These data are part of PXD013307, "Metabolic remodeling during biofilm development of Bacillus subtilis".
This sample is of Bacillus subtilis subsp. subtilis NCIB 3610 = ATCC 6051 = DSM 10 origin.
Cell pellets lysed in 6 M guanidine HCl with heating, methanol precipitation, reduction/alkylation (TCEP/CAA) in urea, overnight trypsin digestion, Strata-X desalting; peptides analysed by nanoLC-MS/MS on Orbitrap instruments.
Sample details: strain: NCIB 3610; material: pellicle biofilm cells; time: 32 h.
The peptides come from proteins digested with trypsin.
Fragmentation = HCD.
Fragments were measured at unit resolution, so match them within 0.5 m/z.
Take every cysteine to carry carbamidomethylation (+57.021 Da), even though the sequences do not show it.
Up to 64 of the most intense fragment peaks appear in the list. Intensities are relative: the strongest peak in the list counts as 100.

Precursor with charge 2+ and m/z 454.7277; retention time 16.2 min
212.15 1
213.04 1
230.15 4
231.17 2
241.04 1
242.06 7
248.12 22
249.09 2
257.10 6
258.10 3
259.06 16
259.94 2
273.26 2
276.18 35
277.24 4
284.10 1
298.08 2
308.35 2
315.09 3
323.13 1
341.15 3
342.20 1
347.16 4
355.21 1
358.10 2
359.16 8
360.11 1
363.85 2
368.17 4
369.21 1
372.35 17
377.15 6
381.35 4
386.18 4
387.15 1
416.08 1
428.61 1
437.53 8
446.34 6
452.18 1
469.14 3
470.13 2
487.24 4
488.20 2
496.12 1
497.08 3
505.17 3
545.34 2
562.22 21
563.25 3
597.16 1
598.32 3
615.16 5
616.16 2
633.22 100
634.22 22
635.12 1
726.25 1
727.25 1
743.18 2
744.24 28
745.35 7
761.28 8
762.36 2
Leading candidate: FQAGQETK
Match confidence: firm, 99%
Modifications: none
Elemental formula: C39H61N11O14
Calculated mass: 907.4399 Da
Precursor error: +1.0 ppm
Share of listed intensity explained: 72%
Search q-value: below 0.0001
Protein match: Glycine--tRNA ligase beta subunit (glyS, P54381)
Measured neutral mass: 907.441 Da
Order not shown by the fragments: E6-K8
Peak identities:
y2-H2O: 230.15
y2 or a2: 248.12
b2-NH3: 259.06
b2: 276.18
b3: 347.16
y3-H2O: 359.16
y7-H2O++: 372.35
y3: 377.15
b4-H2O: 386.18
y4-H2O: 487.24
y4: 505.17
y5: 562.22
y5 isotope: 563.25
y6: 633.22
y6 isotope: 634.22
b7-H2O: 744.24
y7: 761.28